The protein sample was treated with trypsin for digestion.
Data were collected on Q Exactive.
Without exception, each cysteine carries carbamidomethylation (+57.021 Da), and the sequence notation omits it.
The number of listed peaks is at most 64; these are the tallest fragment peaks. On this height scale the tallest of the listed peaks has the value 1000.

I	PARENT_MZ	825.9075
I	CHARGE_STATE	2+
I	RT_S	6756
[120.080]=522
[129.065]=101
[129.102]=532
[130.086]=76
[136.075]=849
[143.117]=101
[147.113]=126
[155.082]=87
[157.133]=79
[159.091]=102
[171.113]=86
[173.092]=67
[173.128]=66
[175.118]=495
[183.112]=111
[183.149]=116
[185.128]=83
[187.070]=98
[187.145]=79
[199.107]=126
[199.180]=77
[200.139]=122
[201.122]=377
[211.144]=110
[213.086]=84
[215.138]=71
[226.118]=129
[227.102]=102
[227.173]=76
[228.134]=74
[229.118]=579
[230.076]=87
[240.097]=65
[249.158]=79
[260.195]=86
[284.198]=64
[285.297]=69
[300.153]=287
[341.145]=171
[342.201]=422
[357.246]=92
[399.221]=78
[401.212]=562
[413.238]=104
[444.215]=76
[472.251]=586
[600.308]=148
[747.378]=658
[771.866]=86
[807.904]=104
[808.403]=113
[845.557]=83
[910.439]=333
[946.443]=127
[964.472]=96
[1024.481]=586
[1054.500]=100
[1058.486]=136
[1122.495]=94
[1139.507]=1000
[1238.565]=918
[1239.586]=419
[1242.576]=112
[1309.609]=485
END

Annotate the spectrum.
| m/z | ion |
|---|---|
| 120.080 | immonium F |
| 136.075 | immonium Y |
| 143.117 | int AV-CO |
| 157.133 | int LA-CO |
| 171.113 | int AV |
| 175.118 | y1 |
| 185.128 | int LA |
| 199.107 | int PE-CO |
| 201.122 | a2 |
| 227.102 | int PE |
| 229.118 | b2 |
| 230.076 | int DN |
| 284.198 | int LAV |
| 300.153 | int DLA |
| 342.201 | b3 |
| 399.221 | int DLAV |
| 401.212 | y3 |
| 413.238 | b4 |
| 472.251 | y4 |
| 600.308 | y5 |
| 747.378 | y6 |
| 910.439 | y7 |
| 1024.481 | y8 |
| 1139.507 | y9 |
| 1238.565 | y10 |
| 1309.609 | y11 |

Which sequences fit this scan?
LDLAVDNYFQAPER
Confidence in the match: 99%

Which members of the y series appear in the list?
y1, y3, y4, y5, y6, y7, y8, y9, y10 and y11.

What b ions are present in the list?
b2, b3 and b4.